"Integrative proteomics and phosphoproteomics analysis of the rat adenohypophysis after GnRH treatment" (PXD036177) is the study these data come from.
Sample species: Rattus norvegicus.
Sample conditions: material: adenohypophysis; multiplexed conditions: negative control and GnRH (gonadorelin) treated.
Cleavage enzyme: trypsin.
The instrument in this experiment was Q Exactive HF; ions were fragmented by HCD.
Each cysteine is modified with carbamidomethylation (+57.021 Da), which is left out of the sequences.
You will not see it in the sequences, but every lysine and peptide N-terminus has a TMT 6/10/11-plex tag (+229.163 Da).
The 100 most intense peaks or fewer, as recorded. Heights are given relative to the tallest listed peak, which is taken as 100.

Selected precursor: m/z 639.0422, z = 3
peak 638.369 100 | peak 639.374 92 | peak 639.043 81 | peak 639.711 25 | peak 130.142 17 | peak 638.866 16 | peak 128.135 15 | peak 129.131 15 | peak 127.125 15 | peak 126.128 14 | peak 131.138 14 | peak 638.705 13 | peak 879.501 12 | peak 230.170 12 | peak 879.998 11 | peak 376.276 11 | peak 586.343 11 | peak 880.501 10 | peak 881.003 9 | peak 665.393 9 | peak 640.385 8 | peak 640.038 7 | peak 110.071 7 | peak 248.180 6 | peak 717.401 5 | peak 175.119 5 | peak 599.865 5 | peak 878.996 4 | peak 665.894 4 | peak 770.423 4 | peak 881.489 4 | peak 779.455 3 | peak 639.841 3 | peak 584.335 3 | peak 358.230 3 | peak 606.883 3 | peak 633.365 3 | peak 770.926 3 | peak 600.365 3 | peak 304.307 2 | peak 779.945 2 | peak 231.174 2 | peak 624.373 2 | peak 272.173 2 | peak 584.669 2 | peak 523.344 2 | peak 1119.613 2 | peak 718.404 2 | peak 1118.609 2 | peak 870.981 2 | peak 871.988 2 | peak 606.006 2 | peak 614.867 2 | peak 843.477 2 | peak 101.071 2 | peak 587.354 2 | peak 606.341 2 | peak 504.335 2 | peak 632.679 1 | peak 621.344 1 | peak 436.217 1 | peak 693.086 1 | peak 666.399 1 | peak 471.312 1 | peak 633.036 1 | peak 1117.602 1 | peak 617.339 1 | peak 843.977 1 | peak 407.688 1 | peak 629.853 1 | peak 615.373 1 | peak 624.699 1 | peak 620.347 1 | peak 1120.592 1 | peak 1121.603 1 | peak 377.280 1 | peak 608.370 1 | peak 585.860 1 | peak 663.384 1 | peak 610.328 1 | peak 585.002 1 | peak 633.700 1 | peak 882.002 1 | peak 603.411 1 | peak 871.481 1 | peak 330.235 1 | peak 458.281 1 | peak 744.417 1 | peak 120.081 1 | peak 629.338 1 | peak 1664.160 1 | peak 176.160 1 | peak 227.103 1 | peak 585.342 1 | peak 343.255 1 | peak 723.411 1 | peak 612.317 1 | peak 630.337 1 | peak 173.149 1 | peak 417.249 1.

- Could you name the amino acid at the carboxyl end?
  Lysine [K].

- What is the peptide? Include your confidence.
  QLDTGPKPEDK
How sure: secure
Runners-up: none close

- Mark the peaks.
  * 639.374 = parent 3+ isotope
* 639.043 = parent 3+
* 639.711 = parent 3+ 2nd isotope
* 130.142 = reporter
* 128.135 = reporter
* 129.131 = reporter
* 127.125 = reporter
* 126.128 = reporter
* 131.138 = reporter
* 230.170 = whole tag
* 376.276 = y(1)
* 586.343 = b(3)
* 665.393 = y(8) 2+
* 717.401 = y(4)
* 599.865 = b(7) 2+
* 665.894 = y(8) 2+ isotope
* 770.423 = b(10) 2+
* 779.455 = y(10) 2+
* 358.230 = b(1)
* 633.365 = parent-NH3 3+
* 770.926 = b(10) 2+ isotope
* 600.365 = b(7) 2+ isotope
* 231.174 = whole tag isotope
* 718.404 = y(4) isotope
* 614.867 = y(7) 2+
* 101.071 = imm Q
* 666.399 = y(8) 2+ 2nd isotope
* 471.312 = b(2)
* 633.036 = parent-H2O 3+
* 615.373 = y(7) 2+ isotope
* 620.347 = y(3)
* 377.280 = y(1) isotope
* 633.700 = parent-NH3 3+ isotope
* 330.235 = a(1)
* 744.417 = b(5)

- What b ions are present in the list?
  b1, b2, b3, b5, b7 and b10.

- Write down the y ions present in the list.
  y1, y3, y4, y7, y8 and y10.

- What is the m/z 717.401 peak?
  m/z 717.401 is due to y(4), that is, the last 4 residues (PEDK), charge 1+.